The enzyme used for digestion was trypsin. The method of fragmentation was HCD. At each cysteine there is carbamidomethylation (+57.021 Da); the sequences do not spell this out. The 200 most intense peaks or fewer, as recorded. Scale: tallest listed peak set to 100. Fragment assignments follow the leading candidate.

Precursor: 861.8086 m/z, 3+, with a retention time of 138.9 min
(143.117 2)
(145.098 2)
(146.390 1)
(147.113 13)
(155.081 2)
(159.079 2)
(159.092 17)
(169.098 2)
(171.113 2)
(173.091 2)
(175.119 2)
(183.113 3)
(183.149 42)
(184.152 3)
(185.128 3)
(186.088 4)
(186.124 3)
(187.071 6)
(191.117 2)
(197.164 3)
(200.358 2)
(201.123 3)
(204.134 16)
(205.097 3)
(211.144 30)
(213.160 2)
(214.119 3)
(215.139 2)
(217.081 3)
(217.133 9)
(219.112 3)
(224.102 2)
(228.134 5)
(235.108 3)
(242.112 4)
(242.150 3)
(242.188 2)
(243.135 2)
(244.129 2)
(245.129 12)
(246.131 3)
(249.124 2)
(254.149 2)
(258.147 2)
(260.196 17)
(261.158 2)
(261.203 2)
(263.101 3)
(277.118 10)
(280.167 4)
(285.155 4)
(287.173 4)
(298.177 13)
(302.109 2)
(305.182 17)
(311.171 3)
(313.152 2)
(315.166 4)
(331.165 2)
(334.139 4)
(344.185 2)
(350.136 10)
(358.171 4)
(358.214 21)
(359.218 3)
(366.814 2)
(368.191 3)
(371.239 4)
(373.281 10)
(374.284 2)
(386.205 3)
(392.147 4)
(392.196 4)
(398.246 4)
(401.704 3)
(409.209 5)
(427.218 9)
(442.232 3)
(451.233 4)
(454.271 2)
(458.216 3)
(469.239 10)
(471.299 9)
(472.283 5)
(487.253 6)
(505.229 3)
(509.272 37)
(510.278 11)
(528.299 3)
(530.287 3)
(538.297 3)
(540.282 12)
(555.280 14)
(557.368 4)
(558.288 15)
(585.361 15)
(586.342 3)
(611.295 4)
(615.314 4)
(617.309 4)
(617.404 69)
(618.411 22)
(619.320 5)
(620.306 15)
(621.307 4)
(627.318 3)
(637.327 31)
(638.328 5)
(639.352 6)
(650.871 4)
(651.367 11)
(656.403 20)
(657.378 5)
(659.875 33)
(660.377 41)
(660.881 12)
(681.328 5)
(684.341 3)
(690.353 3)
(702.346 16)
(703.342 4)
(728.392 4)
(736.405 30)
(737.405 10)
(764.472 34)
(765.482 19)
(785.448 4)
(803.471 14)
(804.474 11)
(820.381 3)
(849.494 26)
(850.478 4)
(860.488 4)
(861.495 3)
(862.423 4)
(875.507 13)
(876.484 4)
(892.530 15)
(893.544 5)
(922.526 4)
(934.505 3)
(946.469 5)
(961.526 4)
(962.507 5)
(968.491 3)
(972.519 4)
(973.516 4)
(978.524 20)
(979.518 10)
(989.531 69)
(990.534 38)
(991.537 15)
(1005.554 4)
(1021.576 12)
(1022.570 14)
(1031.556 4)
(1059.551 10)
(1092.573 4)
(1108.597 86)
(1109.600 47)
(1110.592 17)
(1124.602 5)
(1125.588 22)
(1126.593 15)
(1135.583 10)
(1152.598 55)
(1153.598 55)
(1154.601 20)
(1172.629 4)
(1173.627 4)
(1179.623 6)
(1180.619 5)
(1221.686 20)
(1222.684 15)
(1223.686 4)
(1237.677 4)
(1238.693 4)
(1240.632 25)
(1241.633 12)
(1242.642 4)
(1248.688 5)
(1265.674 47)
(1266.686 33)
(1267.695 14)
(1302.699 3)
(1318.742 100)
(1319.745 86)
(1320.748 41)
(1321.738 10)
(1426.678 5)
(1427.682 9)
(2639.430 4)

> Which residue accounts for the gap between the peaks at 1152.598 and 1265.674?
For a gap of 113.076, the match is leucine or isoleucine (L/I), with residue mass 113.084.

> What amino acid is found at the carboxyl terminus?
Lysine, K.

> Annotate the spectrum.
147.11 is y1 | 183.11 is int. LS-H2O | 183.15 is int. LP-CO | 184.15 is int. LP-CO M+1 | 185.13 is int. LA | 187.07 is int. GE | 191.12 is int. AF-CO | 201.12 is int. LS | 205.10 is int. FG | 211.14 is int. LP | 215.14 is int. EL-CO | 217.08 is int. SE | 217.13 is int. FP-CO | 219.11 is int. AF | 242.19 is y2-H2O | 243.14 is int. EL | 245.13 is int. FP | 246.13 is int. FP M+1 | 260.20 is y2 | 261.16 is int. FL | 280.17 is int. PLS-H2O | 298.18 is int. PLS | 334.14 is int. FGE | 344.19 is int. TEL | 350.14 is int. GEY | 358.21 is int. PFL | 359.22 is int. PFL M+1 | 373.28 is y3 | 374.28 is y3 M+1 | 392.20 is int. FPF | 427.22 is int. PLSE | 454.27 is b4-H2O | 471.30 is int. PFLL | 472.28 is b4 | 555.28 is int. PLSEQ | 557.37 is a5 | 585.36 is b5 | 617.40 is y5 | 618.41 is y5 M+1 | 650.87 is y11-H2O(2+) | 651.37 is y11-NH3(2+) | 656.40 is b6 | 659.88 is y11(2+) | 660.38 is y11(2+) M+1 | 660.88 is y11(2+) M+2 | 702.35 is int. PLSEQF | 764.47 is y6 | 765.48 is y6 M+1 | 785.45 is b7-H2O | 803.47 is b7 | 804.47 is b7 M+1 | 875.51 is y7-NH3 | 892.53 is y7 | 972.52 is b9-NH3 | 973.52 is b9-NH3 M+1 | 989.53 is b9 | 990.53 is b9 M+1 | 991.54 is b9 M+2 | 1021.58 is y8 | 1108.60 is y9 | 1109.60 is y9 M+1 | 1124.60 is a10 | 1135.58 is b10-NH3 | 1152.60 is b10 | 1153.60 is b10 M+1 | 1154.60 is b10 M+2 | 1221.69 is y10 | 1222.68 is y10 M+1 | 1223.69 is y10 M+2 | 1237.68 is a11 | 1265.67 is b11 | 1266.69 is b11 M+1 | 1267.70 is b11 M+2 | 1318.74 is y11 | 1319.75 is y11 M+1 | 1320.75 is y11 M+2

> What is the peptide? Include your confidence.
KTELLAFGEYLPLSEQFPFLLK, 99%

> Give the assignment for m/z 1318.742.
Ion y11 is the peak at m/z 1318.742: the last 11 residues (PLSEQFPFLLK), charge 1+.

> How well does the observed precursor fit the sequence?
Error +0.1 ppm vs. calculated m/z 861.8085.